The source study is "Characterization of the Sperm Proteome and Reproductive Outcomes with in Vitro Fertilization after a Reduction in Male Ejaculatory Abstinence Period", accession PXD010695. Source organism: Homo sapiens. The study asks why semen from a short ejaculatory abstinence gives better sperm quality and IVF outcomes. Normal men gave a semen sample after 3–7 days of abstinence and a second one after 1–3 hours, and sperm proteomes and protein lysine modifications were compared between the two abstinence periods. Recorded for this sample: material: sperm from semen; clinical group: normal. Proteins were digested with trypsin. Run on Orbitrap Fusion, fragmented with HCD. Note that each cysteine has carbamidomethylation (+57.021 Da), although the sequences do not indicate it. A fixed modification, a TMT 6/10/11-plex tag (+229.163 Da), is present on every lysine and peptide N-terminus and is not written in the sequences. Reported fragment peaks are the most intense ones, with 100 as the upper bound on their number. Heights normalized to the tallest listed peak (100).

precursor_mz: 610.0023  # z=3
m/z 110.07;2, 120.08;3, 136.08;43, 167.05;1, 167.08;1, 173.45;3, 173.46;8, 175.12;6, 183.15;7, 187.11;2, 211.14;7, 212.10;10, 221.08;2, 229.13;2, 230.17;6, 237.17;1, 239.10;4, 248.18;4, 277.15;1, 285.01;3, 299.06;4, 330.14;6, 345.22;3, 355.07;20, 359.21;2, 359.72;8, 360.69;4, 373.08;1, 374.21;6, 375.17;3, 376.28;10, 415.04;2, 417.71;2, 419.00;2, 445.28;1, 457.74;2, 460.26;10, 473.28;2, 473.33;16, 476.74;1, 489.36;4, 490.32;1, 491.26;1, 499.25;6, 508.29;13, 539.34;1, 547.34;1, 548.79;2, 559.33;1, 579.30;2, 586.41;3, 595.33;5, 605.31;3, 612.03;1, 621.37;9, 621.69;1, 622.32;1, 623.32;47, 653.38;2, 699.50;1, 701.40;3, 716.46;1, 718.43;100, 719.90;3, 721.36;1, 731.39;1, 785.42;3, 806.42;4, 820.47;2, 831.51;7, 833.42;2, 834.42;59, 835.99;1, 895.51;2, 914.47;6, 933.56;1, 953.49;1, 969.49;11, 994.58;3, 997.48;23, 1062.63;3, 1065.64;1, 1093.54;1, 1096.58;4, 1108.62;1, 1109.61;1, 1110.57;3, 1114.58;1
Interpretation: ETYPNYLPLYVAR
Estimated probability: 99%
Runners-up: -
PTMs: only the fixed ones
Theoretical neutral mass: 1826.9770 Da
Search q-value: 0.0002
Organism: Homo sapiens
Precursor neutral mass: 1826.985 Da
Stretches of unproven order: V11-A12
Peaks accounted for: 175.12 y1 | 345.22 y3 | 508.29 y4 | 621.37 y5 | 718.43 y6 | 359.72 y6²⁺ | 831.51 y7 | 994.58 y8 | 1108.62 y9 | 359.21 b1 | 460.26 b2 | 623.32 b3 | 834.42 b5 | 997.48 b6 | 1110.57 b7 | 229.13 y2-NH3 | 491.26 y4-NH3 | 701.40 y6-NH3 | 605.31 b3-H2O | 1093.54 b7-NH3 | 595.33 a3 | 806.42 a5 | 969.49 a6 | 183.15 LP-CO internal | 211.14 LP internal | 212.10 PN internal | 277.15 YL internal | 374.21 YLP internal | 375.17 YPN internal | 473.28 PLYV internal | 136.08 Imm-Y | 230.17 whole tag | 1109.61 y9 13C